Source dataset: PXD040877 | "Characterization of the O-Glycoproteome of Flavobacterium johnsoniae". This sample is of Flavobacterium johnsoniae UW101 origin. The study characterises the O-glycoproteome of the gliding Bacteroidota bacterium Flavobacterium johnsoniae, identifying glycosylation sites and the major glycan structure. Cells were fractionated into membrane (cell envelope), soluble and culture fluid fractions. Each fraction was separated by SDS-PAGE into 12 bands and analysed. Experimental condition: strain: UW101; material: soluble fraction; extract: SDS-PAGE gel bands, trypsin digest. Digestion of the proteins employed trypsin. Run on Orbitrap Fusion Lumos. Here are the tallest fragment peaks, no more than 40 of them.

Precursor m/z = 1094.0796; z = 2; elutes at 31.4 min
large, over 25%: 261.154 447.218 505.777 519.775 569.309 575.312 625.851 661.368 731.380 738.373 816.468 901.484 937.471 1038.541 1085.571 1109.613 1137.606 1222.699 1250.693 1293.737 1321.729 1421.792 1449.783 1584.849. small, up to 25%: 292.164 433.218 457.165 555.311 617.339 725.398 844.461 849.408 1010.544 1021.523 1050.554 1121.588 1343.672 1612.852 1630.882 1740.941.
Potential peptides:
* RFELANIGHVIAQYKGENK (prob. 99%)
Mods: none; Formula: C98H155N29O28; Precursor mass error: -6.8 ppm; Explained intensity: 92%; Cleavages seen: 13 of 18; Protein match: Periplasmic chaperone PpiD (Fjoh_1415, A5FK18); Protein positions: 536-554
Annotation:
- b9++, 519.775
- y4, 447.218
- b8, 901.484
- a10, 1109.613
- b10++, 569.309
- b9, 1038.541
- b10, 1137.606
- b11, 1250.693
- a11, 1222.699
- y5, 575.312
- a7, 816.468
- a12, 1293.737
- b12++, 661.368
- b6, 731.380
- a14, 1584.849
- precursor-NH3++, 1085.571
- b13, 1449.783
- b12, 1321.729
- a13, 1421.792
- y8, 937.471
- b11++, 625.851
- y6, 738.373
- y2, 261.154
- a9, 1010.544
- b15, 1740.941
- b13++, 725.398
- b7, 844.461
- b3, 433.218
- internal YK, 292.164
- y7-NH3, 849.408
- b14, 1612.852
- b5, 617.339
- b9-NH3, 1021.523
- y9, 1050.554